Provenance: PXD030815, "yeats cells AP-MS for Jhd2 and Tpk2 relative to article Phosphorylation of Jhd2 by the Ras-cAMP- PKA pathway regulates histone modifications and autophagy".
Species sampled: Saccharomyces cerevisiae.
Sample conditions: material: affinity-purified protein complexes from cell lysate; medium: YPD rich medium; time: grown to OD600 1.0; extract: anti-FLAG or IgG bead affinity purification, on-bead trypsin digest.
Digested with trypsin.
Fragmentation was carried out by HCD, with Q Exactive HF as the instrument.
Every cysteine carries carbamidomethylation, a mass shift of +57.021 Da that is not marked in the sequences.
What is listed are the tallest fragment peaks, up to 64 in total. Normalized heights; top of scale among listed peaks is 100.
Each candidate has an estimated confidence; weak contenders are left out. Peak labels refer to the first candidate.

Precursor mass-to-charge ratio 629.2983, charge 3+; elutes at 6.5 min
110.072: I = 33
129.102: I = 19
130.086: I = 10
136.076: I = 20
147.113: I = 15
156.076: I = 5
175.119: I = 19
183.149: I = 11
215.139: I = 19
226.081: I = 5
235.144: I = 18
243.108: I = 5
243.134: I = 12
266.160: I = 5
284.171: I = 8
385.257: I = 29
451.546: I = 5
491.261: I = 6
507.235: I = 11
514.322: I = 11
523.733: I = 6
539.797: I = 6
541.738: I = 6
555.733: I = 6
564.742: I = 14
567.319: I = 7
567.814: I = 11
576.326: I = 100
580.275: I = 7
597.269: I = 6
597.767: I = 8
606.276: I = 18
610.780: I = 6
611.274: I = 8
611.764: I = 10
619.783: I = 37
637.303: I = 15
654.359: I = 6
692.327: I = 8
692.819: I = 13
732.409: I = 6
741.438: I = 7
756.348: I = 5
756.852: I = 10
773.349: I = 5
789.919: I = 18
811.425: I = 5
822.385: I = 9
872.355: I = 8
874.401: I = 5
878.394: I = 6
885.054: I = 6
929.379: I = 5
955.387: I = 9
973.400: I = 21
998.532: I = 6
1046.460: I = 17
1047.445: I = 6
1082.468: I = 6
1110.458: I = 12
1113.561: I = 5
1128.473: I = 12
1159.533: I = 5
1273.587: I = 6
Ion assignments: y1 (175.12) | y3 (385.26) | y6 (741.44) | y8 (998.53) | y9 (1113.56) | y10 (1273.59) | y10 2+ (637.30) | y13 2+ (822.39) | b2 (243.13) | y8-NH3 2+ (491.26) | y11-H2O 2+ (692.33) | y11-NH3 2+ (692.82) | y12-H2O 2+ (756.35) | y12-NH3 2+ (756.85) | y14-NH3 2+ (878.39) | a2 (215.14)
Best hit: IENQQCDQENNKPLR (99%)
Modified residues: only the fixed ones | Calculated monoisotopic mass: 1884.8748 Da | Explained intensity: 23% | Cleavages seen: 7 of 14 | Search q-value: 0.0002 | Protein match: Peptidyl-prolyl cis-trans isomerase CPR6 (CPR6, P53691) | Protein positions: 151-165 | Measured neutral mass: 1884.873 Da | Cleavage: one end was not made by the enzyme